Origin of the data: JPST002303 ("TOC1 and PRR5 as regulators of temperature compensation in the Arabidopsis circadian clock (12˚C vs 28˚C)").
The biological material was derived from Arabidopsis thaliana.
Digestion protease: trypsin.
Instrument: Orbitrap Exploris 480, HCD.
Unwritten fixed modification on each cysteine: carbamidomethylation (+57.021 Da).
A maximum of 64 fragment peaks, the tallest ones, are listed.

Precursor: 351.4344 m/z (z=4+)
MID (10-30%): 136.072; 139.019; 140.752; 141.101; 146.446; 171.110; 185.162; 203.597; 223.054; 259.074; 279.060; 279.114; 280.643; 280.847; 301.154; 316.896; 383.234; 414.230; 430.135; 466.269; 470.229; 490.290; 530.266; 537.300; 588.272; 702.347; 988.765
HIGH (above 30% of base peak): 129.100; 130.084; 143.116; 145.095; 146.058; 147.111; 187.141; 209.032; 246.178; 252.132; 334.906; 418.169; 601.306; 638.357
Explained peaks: y1-H2O = 129.10, b3 = 418.17, y1-NH3 = 130.08, y1 = 147.11, y2 = 246.18, y5 = 601.31, y6 = 702.35, b5 = 588.27, y4-CH4SO = 466.27, y4 = 530.27, y5^2 = 301.15, y3 = 383.23
Potential peptides:
#1 CKELGITAM[Oxidation]HVK: 99%
Molecular formula: C59H103N17O18S2
Monoisotopic mass: 1401.7108 Da
Explained intensity: 38%
Cleavages seen: 8 of 11
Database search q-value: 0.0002
Order not fixed by the main ion series: C1-E3, L4-G5